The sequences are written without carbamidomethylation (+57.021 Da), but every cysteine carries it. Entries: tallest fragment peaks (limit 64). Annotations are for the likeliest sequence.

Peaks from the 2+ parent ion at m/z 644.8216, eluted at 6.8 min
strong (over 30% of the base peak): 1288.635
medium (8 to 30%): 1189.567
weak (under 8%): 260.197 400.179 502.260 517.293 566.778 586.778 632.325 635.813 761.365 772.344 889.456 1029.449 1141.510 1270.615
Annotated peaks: y2+ 260.197, b4+ 400.179, y8++ 502.260, y4+ 517.293, y9++ 566.778, y10-NH3++ 586.778, y5+ 632.325, precursor-H2O++ 635.813, y6+ 761.365, b7+ 772.344, y7+ 889.456, b9+ 1029.449, y10+ 1189.567, precursor+ 1288.635
Proposed peptide: VGENKEDEQLK
Confidence in the match: almost certain, 99%
Competing matches: none
Formula: C53H89N15O22
Monoisotopic mass: 1287.6307 Da
Error: -1.6 ppm
Share of listed intensity explained: 95%
Cleavages seen: 8 of 10
Order taken from the database: E8-Q9, L10-K11

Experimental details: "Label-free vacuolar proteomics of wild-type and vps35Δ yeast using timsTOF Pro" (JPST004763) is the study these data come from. The sample was sourced from Saccharomyces cerevisiae. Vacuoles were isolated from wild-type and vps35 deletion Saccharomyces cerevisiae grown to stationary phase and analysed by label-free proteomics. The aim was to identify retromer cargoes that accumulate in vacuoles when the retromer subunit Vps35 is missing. Sample conditions: strain: BY4741; material: isolated vacuoles; genotype: vps35 deletion; time: stationary phase. Digested with trypsin. Measured on timsTOF Pro.